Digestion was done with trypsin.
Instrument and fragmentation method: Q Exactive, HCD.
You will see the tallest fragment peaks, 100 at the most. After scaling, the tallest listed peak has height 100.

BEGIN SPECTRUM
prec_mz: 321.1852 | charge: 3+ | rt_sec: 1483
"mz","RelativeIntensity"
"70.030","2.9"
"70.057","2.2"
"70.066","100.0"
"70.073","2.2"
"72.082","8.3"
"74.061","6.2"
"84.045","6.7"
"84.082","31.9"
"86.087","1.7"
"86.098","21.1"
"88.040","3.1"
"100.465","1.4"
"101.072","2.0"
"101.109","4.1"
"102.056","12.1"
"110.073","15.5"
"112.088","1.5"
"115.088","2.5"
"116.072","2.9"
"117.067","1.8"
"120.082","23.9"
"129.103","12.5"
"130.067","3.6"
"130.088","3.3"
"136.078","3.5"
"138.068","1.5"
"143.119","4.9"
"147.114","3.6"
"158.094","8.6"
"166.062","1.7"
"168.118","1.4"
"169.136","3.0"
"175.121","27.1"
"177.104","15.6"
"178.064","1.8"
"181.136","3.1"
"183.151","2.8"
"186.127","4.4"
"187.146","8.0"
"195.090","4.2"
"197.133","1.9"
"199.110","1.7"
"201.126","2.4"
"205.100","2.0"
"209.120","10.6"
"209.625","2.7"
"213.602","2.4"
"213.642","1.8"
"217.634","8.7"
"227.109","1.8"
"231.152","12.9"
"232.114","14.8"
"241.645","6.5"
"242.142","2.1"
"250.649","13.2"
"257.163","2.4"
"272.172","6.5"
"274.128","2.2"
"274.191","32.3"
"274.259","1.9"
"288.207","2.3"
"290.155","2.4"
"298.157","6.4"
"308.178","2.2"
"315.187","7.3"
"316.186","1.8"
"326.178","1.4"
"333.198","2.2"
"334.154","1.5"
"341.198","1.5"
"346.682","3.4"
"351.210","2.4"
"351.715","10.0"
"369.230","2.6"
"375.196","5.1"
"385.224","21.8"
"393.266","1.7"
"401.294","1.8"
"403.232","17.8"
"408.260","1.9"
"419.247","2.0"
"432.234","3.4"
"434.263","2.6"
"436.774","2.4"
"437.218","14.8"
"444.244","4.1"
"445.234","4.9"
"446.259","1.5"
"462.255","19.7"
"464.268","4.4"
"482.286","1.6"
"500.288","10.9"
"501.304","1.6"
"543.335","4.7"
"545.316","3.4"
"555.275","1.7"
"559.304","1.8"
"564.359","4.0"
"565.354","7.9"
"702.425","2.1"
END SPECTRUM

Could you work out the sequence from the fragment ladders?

Converting the precursor at m/z 321.1852 (3+) to neutral mass gives 960.534 Da.

y ions: C-terminus first, starting mass water plus a proton (19.018):
y1 175.121: +156.103 = R
y2 274.191: +99.070 = V
y3 403.232: +129.041 = E
y4 500.288: +97.056 = P
Last y ion to MH+: 461.25 = a gap, not read here

From the N-terminus, the b series, with one proton (1.007) as its origin:
b2 315.187: +314.180 = possibly K + W (order not shown)
b3 462.255: +147.068 = F
b4 559.304: +97.049 = P
Remainder from the last b ion to MH+ minus water: 384.23 = a gap, not read here

Sequence with mass gaps: <gap 314.180>FPEVR.

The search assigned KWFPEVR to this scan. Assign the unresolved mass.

314.180: KW, 314.174 by calculation
The whole peptide comes to 960.518 Da, against 960.534 measured.

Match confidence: very likely, 95%
Peak labels:
* 70.066 = immonium P
* 274.191 = y(2)
* 84.082 = immonium K-NH3
* 175.121 = y(1)
* 120.082 = immonium F
* 385.224 = y(3)-H2O
* 462.255 = b(3)
* 403.232 = y(3)
* 250.649 = y(4)^2
* 102.056 = immonium E
* 500.288 = y(4)
* 158.094 = b(2)^2
* 72.082 = immonium V
* 315.187 = b(2)
* 84.045 = immonium E-H2O
* 241.645 = y(4)-H2O^2
* 298.157 = b(2)-NH3
* 445.234 = b(3)-NH3
* 101.109 = a(1)
* 444.244 = b(3)-H2O
* 434.263 = a(3)
* 257.163 = y(2)-NH3
* 559.304 = b(4)
* 482.286 = y(4)-H2O
* 112.088 = immonium R-NH3